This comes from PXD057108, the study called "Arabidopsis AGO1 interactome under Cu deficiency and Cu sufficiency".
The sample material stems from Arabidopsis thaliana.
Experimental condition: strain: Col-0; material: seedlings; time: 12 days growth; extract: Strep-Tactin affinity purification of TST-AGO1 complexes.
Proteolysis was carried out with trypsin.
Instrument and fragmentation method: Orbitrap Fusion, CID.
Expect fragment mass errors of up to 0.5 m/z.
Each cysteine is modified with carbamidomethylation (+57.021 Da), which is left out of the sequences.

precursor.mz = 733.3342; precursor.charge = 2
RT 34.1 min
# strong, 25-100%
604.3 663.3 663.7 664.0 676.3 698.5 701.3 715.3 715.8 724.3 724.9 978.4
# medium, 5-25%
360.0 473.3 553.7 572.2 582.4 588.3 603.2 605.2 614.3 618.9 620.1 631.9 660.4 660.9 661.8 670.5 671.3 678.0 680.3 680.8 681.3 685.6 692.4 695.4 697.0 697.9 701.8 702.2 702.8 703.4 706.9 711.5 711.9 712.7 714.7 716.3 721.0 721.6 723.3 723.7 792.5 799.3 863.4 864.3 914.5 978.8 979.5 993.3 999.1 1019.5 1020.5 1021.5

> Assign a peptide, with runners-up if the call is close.
(ac)-TDTKDAGM(ox)DAVQR - secure

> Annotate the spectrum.
| m/z | ion |
|---|---|
| 473.3 | y4 |
| 588.3 | y5 |
| 792.5 | y7 |
| 863.4 | y8 |
| 978.4 | y9 |
| 553.7 | y10^2+ |
| 604.3 | y11^2+ |
| 661.8 | y12^2+ |
| 360.0 | b3 |
| 603.2 | b5 |
| 993.3 | b9 |
| 724.3 | prec-18^2+ |
| 864.3 | y8 M+1 |

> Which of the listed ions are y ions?
y4, y5, y7, y8, y9, y10, y11 and y12.

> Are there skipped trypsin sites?
Missed cleavages: 1; C-terminal to K4.

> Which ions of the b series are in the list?
b3, b5 and b9.

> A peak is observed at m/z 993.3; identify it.
What appears at m/z 993.3 is b9, namely the first 9 residues (TDTKDAGMD), charge 1+.